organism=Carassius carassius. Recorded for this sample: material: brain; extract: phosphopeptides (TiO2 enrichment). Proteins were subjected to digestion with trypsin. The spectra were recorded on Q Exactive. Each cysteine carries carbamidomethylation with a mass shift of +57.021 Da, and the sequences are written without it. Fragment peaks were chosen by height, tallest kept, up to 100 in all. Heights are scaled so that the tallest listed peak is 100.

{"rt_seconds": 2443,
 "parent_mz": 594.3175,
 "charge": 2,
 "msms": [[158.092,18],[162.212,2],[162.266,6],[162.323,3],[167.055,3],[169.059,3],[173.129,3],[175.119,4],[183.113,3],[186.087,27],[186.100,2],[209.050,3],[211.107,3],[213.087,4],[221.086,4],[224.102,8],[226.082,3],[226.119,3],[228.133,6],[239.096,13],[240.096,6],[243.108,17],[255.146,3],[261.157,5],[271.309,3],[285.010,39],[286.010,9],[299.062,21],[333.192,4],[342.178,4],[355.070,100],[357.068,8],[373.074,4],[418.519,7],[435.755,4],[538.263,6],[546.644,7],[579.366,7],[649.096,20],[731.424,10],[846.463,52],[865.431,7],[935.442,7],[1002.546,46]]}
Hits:
- NAGVDGSLVVEK [0.90]
Mods: none
Calculated mass: 1186.6194 Da
Intensity explained: 36%
Cleavages seen: 4 of 11
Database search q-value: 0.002
Measured neutral mass: 1186.620 Da
Order not shown by the fragments: N1-A2, G6-K12
Fragment annotation: y8 (846.463), y10 (1002.546), b2 (186.087), a2 (158.092), b3 (243.108), y7 (731.424), int. AGV (228.133), b4 (342.178), b3-NH3 (226.082), b2-NH3 (169.059)